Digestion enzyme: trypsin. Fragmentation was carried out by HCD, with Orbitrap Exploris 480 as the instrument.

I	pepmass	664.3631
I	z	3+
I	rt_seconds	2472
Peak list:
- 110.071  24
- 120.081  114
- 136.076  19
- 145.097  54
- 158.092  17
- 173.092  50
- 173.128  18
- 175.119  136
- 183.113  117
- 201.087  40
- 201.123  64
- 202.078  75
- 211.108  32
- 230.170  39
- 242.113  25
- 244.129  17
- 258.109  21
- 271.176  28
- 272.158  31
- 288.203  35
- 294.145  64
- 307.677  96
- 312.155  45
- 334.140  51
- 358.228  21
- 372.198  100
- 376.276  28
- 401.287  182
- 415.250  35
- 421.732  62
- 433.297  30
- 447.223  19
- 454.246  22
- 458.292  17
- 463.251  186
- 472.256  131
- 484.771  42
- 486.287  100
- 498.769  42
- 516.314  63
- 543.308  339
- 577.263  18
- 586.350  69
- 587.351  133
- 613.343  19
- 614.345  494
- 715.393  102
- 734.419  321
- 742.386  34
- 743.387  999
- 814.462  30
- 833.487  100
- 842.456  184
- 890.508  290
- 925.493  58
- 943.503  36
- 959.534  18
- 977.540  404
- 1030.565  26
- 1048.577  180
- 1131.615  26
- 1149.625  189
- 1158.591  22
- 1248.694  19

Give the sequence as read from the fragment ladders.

The precursor has m/z 664.3631 and charge 3+, which gives a neutral mass of 1990.067 Da.

y-ion ladder, read starting at the C-terminus, from H2O plus a proton (19.018):
y1 175.119: +156.101 = R
y2 288.203: +113.084 = L/I
y3 401.287: +113.084 = L/I
y4 516.314: +115.027 = D
y5 587.351: +71.037 = A
y6 734.419: +147.068 = F
y7 833.487: +99.068 = V
y8 890.508: +57.021 = G
y9 977.540: +87.032 = S
y10 1048.577: +71.037 = A
y11 1149.625: +101.048 = T
y12 1248.694: +99.069 = V
From the last y ion to the whole peptide (MH+): 742.38 = an open gap

b ladder (N-terminus first), start = proton (1.007):
b? 358.228: +357.221 = tentatively Q, or A + G, after taking off the terminal +229.16, order unknown
b? 415.250: +57.022 = G
b? 486.287: +71.037 = A
b? 543.308: +57.021 = G
b? 614.345: +71.037 = A
b? 743.387: +129.042 = E
b? 842.456: +99.069 = V
b? 943.503: +101.047 = T
b? 1158.591: +215.088 = tentatively N + T, or Q + S, order unknown

These steps get as far as [357.221 Da]GAGAEVTASGVFADLLR, leaving the gaps open. Leu and Ile weigh the same, so both are written L.

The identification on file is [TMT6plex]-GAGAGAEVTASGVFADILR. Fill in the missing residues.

[TMT6plex]-GA weighs 357.222, for the gap of 357.221.
Peptide mass: 1990.069 Da (calculated).

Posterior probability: 99%
Explained peaks:
175.119,y1
288.203,y2
401.287,y3
516.314,y4
587.351,y5
734.419,y6
833.487,y7
890.508,y8
977.540,y9
1048.577,y10
1149.625,y11
1248.694,y12
358.228,b2
415.250,b3
486.287,b4
543.308,b5
614.345,b6
743.387,b7
842.456,b8
943.503,b9
1158.591,b12
158.092,y1-NH3
271.176,y2-NH3
959.534,y9-H2O
1030.565,y10-H2O
1131.615,y11-H2O
925.493,b9-H2O
458.292,a4
586.350,a6
715.393,a7
814.462,a8
145.097,int(TA-CO)
173.092,int(TA)
173.128,int(VT-CO)
183.113,int(VT-H2O)
201.087,int(AE)
201.123,int(VT)
244.129,int(SGV)
258.109,int(GAE)
272.158,int(VTA)
334.140,int(FAD)
447.223,int(FADI)
120.081,imm(F)
230.170,cleaved tag